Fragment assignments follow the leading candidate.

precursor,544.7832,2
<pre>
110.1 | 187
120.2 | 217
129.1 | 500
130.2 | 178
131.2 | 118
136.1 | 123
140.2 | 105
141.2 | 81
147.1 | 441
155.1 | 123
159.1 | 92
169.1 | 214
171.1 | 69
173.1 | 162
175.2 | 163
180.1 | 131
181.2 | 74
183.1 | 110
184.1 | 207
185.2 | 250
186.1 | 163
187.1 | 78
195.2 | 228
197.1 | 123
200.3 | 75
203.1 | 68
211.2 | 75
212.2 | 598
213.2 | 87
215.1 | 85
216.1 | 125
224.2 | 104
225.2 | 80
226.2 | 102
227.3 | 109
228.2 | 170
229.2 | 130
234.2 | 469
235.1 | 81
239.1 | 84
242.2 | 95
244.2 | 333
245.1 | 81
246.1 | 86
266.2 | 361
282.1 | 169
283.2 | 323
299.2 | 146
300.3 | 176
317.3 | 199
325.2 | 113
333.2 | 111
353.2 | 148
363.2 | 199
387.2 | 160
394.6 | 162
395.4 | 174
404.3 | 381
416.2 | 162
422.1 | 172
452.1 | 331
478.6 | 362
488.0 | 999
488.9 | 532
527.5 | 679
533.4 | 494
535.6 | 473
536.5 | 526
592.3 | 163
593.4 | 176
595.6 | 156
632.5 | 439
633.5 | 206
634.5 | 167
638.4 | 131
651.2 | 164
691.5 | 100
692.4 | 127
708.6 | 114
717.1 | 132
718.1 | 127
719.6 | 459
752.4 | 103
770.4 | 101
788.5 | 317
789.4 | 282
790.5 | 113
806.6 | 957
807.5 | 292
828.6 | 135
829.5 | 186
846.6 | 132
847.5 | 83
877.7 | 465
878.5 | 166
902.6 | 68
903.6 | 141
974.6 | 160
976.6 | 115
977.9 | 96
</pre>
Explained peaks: {"147.1": "y(1)+", "234.2": "y(2)+", "333.2": "y(3)+", "404.3": "y(4)+", "533.4": "y(5)+", "632.5": "y(6)+", "719.6": "y(7)+", "806.6": "y(8)+", "877.7": "y(9)+", "974.6": "y(10)+", "488.0": "y(10)++", "212.2": "b(2)+", "283.2": "b(3)+", "129.1": "y(1)-H2O+", "195.2": "b(2)-NH3+", "266.2": "b(3)-NH3+", "353.2": "b(4)-NH3+", "184.1": "a(2)+", "535.6": "precursor-H2O++", "633.5": "y(6)+ isotope", "807.5": "y(8)+ isotope", "878.5": "y(9)+ isotope"}
Possible sequences:
- NPASSVEAVSK - 0.99
Mods: none | Chemical formula: C45H77N13O18 | Monoisotopic mass: 1087.5510 Da | Share of listed intensity explained: 42% | Bond coverage: 10 of 10 | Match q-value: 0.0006 | From protein: Ubinuclein-1 (UBN1, Q9NPG3) | Species: Homo sapiens | Precursor neutral mass: 1087.552 Da | Residues the ladder does not order: none

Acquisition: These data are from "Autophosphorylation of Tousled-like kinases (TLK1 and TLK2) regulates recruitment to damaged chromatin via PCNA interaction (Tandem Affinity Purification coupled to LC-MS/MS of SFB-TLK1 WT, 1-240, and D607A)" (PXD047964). Species of origin: Homo sapiens. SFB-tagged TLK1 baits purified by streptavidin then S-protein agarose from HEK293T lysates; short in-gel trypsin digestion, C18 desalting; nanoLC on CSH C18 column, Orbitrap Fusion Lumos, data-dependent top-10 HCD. enzyme=trypsin. Measured on Orbitrap Fusion Lumos. The fragment scans are low resolution (about ±0.5 m/z).